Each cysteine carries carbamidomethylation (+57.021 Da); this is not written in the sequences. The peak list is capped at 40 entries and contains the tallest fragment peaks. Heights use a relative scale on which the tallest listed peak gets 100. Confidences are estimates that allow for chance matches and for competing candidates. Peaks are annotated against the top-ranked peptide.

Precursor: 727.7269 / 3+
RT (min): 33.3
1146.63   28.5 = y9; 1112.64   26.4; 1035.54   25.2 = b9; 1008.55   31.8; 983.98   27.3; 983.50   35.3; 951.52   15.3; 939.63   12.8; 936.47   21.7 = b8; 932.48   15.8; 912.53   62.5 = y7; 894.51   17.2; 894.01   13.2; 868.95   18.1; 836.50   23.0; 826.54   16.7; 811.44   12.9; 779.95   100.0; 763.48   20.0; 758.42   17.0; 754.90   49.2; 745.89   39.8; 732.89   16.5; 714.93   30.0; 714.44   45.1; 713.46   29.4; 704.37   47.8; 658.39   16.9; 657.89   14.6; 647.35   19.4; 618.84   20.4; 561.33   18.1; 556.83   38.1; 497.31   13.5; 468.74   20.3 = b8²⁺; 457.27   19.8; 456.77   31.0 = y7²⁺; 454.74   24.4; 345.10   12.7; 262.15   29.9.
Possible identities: {"AMVQQHQLVYAPLQQWLK": "possible"}

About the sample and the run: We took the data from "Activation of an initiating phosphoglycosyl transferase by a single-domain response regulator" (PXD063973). This sample is of Myxococcus xanthus DK 1622 origin. The sample: strain: DK1622 background; material: cells. Proteolysis: trypsin. Data were collected with HCD fragmentation on Orbitrap Exploris 480.